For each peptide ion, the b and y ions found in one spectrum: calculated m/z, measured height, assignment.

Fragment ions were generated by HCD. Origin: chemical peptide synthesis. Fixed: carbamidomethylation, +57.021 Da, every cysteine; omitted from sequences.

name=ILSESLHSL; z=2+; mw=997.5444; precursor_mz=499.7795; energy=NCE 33
110.071(29) immonium H
132.102(22) y1
219.134(3) y2
227.175(31) b2
356.193(55) y3
386.695(4) y7(2+)
434.232(5) b8(2+)
469.277(7) y4
556.309(16) y5
685.352(11) y6
772.384(100) y7
867.457(10) b8
885.468(29) y8

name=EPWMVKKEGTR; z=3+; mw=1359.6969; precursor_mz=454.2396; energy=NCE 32
175.119(50) y1
227.103(8) b2
276.167(18) y2
295.666(20) y5(2+)
333.188(52) y3
359.714(90) y6(2+)
409.248(66) y7(2+)
462.231(85) y4
474.768(100) y8(2+)
567.808(95) y9(2+)
590.326(98) y5
616.334(10) y10(2+)
718.421(42) y6
817.489(30) y7
948.530(6) y8

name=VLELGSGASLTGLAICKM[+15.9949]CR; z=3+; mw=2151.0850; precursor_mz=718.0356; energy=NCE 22
175.119(1) y1
213.160(65) b2
342.202(57) b3
442.201(1) y6(2+)
455.286(17) b4
512.308(5) b5
562.772(2) y9(2+)
599.340(4) b6
610.280(1) y4
613.296(4) y10(2+)
656.361(1) b7
669.838(3) y11(2+)
713.354(16) y12(2+)
727.398(2) b8
748.873(7) y13(2+)
770.311(1) y5
777.383(26) y14(2+)
820.899(26) y15(2+)
849.410(100) y16(2+)
883.395(1) y6
905.952(54) y17(2+)
954.432(1) y7
970.474(67) y18(2+)
1027.016(4) y19(2+)
1124.537(1) y9

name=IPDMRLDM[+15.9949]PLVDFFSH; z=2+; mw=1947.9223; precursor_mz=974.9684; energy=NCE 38
156.077(100) y1
211.144(4) b2
243.109(49) y2
390.177(12) y3
494.733(4) b8(2+)
537.246(6) y4
543.260(6) b9(2+)
613.313(6) b5
652.273(6) y5
706.849(2) b12(2+)
751.341(2) y6
780.383(2) b13(2+)
841.424(29) b7
988.459(7) b8
1085.512(2) b9
1412.691(4) b12

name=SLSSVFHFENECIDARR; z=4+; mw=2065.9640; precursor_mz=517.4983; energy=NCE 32
175.119(12) y1
201.123(38) b2
201.632(32) y3(2+)
259.146(1) y4(2+)
288.155(2) b3
315.688(1) y5(2+)
395.703(8) y6(2+)
402.257(11) y3
460.224(2) y7(2+)
482.890(52) y11(3+)
517.246(11) y8(2+)
531.912(31) y12(3+)
564.935(18) y13(3+)
581.767(21) y9(2+)
593.946(23) y14(3+)
622.957(100) y15(3+)
655.301(90) y10(2+)
660.651(2) y16(3+)
723.831(78) y11(2+)
797.365(66) y12(2+)
846.899(13) y13(2+)
890.415(2) y14(2+)
1033.484(1) y8

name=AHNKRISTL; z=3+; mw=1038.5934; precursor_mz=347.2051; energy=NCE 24
132.102(56) y1
209.103(36) b2
233.150(3) y2
404.233(14) b7(2+)
416.256(11) y7(2+)
454.757(100) b8(2+)
484.785(16) y8(2+)

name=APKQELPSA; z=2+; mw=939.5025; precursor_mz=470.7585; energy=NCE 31
169.097(8) b2
177.087(12) y2
274.140(100) y3
277.650(2) b5(2+)
297.192(7) b3
334.192(5) b6(2+)
382.719(5) b7(2+)
387.224(4) y4
425.251(6) b4
426.235(10) b8(2+)
435.240(8) y8(2+)
554.293(25) b5
667.377(73) b6
772.420(8) y7
851.462(3) b8
869.473(3) y8

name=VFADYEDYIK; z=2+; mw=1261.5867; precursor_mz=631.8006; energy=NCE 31
147.113(9) y1
247.144(46) b2
260.197(9) y2
318.181(4) b3
415.700(1) y6(2+)
423.260(13) y3
433.208(2) b4
538.287(12) y4
582.266(2) y9(2+)
667.330(11) y5
725.314(1) b6
830.393(26) y6
840.341(1) b7
945.420(34) y7
1016.457(100) y8
1163.526(22) y9